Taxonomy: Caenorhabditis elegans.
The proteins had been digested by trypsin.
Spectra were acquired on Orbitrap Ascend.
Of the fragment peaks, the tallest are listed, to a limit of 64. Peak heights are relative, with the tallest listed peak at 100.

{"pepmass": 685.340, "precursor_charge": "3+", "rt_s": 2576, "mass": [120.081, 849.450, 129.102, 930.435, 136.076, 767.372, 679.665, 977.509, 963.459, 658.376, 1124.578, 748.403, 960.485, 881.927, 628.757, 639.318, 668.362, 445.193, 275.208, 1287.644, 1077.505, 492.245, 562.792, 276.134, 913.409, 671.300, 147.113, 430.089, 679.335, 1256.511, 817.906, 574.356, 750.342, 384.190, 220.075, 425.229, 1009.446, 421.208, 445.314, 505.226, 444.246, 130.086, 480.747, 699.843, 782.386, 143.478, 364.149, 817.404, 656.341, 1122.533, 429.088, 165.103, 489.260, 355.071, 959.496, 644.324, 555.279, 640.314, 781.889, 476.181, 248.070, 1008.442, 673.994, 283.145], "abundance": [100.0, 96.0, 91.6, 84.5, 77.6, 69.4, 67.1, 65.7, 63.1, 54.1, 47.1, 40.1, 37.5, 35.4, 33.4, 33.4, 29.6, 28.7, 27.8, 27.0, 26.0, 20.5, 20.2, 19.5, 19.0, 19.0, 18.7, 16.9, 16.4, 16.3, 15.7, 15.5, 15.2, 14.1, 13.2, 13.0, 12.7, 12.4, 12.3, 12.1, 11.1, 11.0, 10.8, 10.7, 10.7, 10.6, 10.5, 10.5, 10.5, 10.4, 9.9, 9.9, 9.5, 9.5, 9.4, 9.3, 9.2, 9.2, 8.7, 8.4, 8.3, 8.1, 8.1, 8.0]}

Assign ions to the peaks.
147.11 (y1 +K), 275.21 (y2 +K), 445.31 (y4 +AV), 574.36 (y5 +E), 748.40 (y6 +C[Propionamide]), 849.45 (y7 +T), 425.23 (y7++), 977.51 (y8 +Q), 489.26 (y8++), 1124.58 (y9 +F), 562.79 (y9++), 1287.64 (y10 +Y), 644.32 (y10++), 781.89 (y12++ +FQ), 817.40 (y13++ +A), 881.93 (y14++ +E), 963.46 (y15++ +Y), 421.21 (b3 +KYE), 492.25 (b4 +A), 639.32 (b5 +F), 767.37 (b6 +Q), 384.19 (b6++), 930.44 (b7 +Y), 1077.51 (b8 +F), 129.10 (y1-H2O), 130.09 (y1-NH3), 959.50 (y8-H2O), 960.49 (y8-NH3), 480.75 (y8-NH3++), 699.84 (y11-NH3++), 750.34 (b6-NH3), 913.41 (b7-NH3), 679.34 (precursor-H2O+++), 679.67 (precursor-NH3+++), 276.13 (int FQ), 364.15 (int YEA), 476.18 (int TC[Propionamide]EA), 120.08 (F immonium), 136.08 (Y immonium), 782.39 (y12++ iso1), 817.91 (y13++ iso1)

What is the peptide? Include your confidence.
#1 KYEAFQYFQTC[Propionamide]EAVKK - very likely

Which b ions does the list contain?
b3, b4, b5, b6, b7 and b8.